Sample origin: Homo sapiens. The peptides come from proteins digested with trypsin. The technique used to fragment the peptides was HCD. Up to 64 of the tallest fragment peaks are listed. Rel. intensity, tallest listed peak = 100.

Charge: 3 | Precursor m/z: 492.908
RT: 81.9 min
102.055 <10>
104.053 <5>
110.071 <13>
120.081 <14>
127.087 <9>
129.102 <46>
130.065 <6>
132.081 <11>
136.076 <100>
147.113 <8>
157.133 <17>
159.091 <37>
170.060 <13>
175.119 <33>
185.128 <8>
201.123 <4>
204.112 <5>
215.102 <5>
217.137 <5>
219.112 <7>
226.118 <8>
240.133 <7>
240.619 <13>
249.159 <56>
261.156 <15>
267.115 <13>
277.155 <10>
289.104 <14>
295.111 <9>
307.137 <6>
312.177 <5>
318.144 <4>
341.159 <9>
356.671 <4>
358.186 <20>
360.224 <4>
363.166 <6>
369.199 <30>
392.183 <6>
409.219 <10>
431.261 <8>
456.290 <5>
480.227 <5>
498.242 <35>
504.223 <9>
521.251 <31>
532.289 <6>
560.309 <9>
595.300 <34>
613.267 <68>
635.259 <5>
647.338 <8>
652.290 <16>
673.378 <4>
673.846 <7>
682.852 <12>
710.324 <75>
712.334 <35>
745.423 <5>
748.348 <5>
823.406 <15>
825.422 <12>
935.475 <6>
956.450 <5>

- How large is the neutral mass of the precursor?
  Take the m/z, subtract 1.00728, multiply what remains by 3, and you get 1475.702 Da.

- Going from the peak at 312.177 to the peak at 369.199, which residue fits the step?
  The residue matching the gap of 57.022 is glycine (G), residue mass 57.021.

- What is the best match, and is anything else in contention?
  (carb)-WKYMIVDEGHR
Confidence: confident, 99%

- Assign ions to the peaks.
  175.119 y1 | 312.177 y2 | 369.199 y3 | 498.242 y4 | 613.267 y5 | 307.137 y5²⁺ | 712.334 y6 | 356.671 y6²⁺ | 825.422 y7 | 358.186 b2 | 521.251 b3 | 652.290 b4 | 480.227 y4-H2O | 240.619 y4-H2O²⁺ | 341.159 b2-NH3 | 504.223 b3-NH3 | 635.259 b4-NH3 | 748.348 b5-NH3 | 215.102 internal-VD | 267.115 internal-YM-CO | 295.111 internal-YM | 102.055 immonium E | 104.053 immonium M | 110.071 immonium H | 136.076 immonium Y | 159.091 immonium W

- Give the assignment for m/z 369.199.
  The peak at m/z 369.199 is the ion y3, which here means the last 3 residues (GHR), charge 1+.

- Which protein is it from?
  SWI/SNF-related matrix-associated actin-dependent regulator of chromatin subfamily A member 2 (SMARCA2, P51531), residues 845 to 855; the same sequence is also encoded elsewhere (other genes: 1).